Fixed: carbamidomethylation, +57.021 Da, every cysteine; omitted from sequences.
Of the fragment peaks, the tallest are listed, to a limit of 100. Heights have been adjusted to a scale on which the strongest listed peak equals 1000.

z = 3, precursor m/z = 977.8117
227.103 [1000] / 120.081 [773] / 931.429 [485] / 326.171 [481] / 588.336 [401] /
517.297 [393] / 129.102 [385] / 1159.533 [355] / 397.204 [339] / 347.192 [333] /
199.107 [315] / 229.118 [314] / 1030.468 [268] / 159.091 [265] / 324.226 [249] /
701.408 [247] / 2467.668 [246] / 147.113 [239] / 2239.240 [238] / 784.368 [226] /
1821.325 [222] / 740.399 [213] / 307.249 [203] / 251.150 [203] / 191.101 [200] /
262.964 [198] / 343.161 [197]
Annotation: 147.113 = y1, 347.192 = y3, 517.297 = y5, 588.336 = y6, 701.408 = y7, 251.150 = b2, 784.368 = b6, 931.429 = b7, 1030.468 = b8, 1159.533 = b9, 129.102 = y1-H2O, 199.107 = int EP-CO, 227.103 = int EP, 229.118 = int VE, 326.171 = int VEP, 343.161 = int DLN, 120.081 = imm F, 159.091 = imm W
ID: HLAEFWM(+15.99)VEPEVAFADLNDIAGLAEK, probability 0.90
Elemental formula: C134H199N31O41S; Monoisotopic mass: 2930.4160 Da; Cleavages seen: 10 of 25; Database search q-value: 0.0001; From protein: Asparagine--tRNA ligase (asnS, B4EVB9); Position in protein: 243-268; Protein's organism: Proteus mirabilis; Neutral mass: 2930.413 Da; Stretches of unproven order: H1-L2, A3-W6, P10-D19, G22-L23, A24-E25

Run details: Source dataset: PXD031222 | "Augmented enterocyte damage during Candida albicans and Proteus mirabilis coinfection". Organisms in this study: Candida albicans and Proteus mirabilis HI4320. Sample conditions: strain: HI4320; medium: KBM cell culture medium; treatment: none (unconditioned medium); time: 5 h. The digesting enzyme was trypsin. Acquired on Q Exactive HF.